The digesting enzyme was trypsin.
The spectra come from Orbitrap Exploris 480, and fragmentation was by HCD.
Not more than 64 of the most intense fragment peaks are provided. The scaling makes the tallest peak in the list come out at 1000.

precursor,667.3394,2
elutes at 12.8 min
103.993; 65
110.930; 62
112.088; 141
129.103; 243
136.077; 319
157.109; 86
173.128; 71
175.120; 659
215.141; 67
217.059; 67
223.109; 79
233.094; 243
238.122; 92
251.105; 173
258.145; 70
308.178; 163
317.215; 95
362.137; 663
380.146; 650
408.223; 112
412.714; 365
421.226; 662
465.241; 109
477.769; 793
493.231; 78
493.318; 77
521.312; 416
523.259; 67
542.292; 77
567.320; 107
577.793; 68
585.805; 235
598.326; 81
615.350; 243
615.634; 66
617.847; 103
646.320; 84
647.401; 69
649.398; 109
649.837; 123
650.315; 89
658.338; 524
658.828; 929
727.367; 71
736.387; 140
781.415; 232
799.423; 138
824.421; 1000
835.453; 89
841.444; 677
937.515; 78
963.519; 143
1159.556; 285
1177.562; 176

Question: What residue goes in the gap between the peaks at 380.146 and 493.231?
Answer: Peak-to-peak difference 113.085; matches leucine or isoleucine (L/I), residue mass 113.084.

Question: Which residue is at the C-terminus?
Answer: That is arginine (R).

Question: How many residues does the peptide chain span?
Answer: 10 amino acid residues.

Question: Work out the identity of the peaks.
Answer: 112.09 = immonium R-NH3, 136.08 = immonium Y, 157.11 = y1-H2O+, 175.12 = y1+, 223.11 = a2+, 233.09 = b2-H2O+, 251.11 = b2+, 362.14 = b3-H2O+, 380.15 = b3+, 412.71 = y6-NH3++, 421.23 = y6++, 477.77 = y7++, 493.23 = b4+, 542.29 = y8++, 585.81 = y9++, 598.33 = y4-NH3+, 615.35 = y4+, 658.34 = precursor-H2O++, 658.83 = precursor-NH3++, 727.37 = y5-NH3+, 824.42 = y6-NH3+, 841.44 = y6+, 1159.56 = b9+

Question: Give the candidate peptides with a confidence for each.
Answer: YSEIPEHFRR
Confidence in the match: 99%

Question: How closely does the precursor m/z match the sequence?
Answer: Theory gives m/z 667.3360; the error is then +5.1 ppm.

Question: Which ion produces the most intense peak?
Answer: At m/z 824.421 the ion is y6-NH3+, which denotes the last 6 residues (PEHFRR), charge 1+ after loss of ammonia.

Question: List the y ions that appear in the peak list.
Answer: y1, y4, y6, y7, y8 and y9.

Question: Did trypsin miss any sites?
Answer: The count is 1, after R9.